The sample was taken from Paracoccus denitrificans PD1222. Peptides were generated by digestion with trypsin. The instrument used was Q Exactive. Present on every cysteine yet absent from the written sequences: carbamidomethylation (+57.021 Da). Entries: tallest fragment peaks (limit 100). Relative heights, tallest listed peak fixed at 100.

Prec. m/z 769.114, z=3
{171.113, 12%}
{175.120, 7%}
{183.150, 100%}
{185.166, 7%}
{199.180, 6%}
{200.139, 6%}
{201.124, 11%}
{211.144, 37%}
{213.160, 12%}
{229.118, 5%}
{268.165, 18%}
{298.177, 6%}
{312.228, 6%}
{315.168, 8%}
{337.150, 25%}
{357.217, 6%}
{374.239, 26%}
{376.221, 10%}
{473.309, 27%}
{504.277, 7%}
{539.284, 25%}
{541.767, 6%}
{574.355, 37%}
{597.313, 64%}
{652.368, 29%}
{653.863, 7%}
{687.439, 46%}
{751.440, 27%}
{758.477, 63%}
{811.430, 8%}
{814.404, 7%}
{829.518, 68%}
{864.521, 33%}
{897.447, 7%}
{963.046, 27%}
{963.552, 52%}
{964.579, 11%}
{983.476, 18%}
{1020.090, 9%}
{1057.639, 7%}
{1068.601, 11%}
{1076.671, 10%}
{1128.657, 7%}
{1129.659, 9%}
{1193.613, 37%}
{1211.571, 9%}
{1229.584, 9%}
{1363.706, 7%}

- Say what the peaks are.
  374.239 → y3 +NLK
473.309 → y4 +V
574.355 → y5 +T
687.439 → y6 +L
758.477 → y7 +A
829.518 → y8 +A
1057.639 → y10 +DL
1128.657 → y11 +A
963.046 → y18++
171.113 → b2 +GI
268.165 → b3 +P
597.313 → b6 +ISE
1363.706 → b13
357.217 → y3-NH3
183.150 → internal IP-CO
201.124 → internal IS
211.144 → internal IP
229.118 → internal DL
298.177 → internal PIS
315.168 → internal TVN
963.552 → y18++ isotope
1129.659 → y11 isotope

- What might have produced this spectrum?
  - GIPISELRDPVADLAALTVNLK	0.90

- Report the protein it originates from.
  Hydratase/decarboxylase (Pden_0828, A1B096), residues 183 to 204.

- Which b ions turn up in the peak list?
  b2, b3, b6 and b13.

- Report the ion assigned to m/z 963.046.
  m/z 963.046 = y18++; the last 18 residues (SELRDPVADLAALTVNLK), charge 2+.